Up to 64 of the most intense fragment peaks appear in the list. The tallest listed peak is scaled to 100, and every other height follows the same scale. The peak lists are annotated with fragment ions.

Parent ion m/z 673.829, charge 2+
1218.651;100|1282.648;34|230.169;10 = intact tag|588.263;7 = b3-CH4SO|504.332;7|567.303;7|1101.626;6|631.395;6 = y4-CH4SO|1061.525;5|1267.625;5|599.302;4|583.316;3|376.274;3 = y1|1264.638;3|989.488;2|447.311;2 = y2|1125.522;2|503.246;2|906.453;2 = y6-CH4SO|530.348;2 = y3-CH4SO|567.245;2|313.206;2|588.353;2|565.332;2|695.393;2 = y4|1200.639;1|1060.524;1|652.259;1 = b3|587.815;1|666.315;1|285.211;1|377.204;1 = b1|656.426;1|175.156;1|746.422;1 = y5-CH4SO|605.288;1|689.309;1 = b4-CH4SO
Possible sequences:
#1 [TMT6plex]-M[Oxidation]C[Carbamidomethyl]DTM[Oxidation]AK[TMT6plex] [90%]
Mods: a TMT 6/10/11-plex tag on the N-terminus, oxidation on M1, carbamidomethylation on C2, oxidation on M5 and a TMT 6/10/11-plex tag on K7
Formula: C48[13C]8H97N11[15N]2O18S3
Calculated mass: 1345.6446 Da
Intensity explained: 16%
Backbone bonds with an ion: 4 of 6
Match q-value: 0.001
Protein match: Elongation factor 1-gamma (NEMVEDRAFT_v1g178546, A7RIW1)
Protein's organism: Nematostella vectensis
Order not shown by the fragments: C2-D3, T4-M5

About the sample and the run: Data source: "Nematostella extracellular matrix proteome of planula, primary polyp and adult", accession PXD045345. The specimen is from Nematostella vectensis. Conditions of this sample: material: decellularized mesoglea (extracellular matrix). Protein cleavage by trypsin. Tandem mass spectra were obtained on Q Exactive.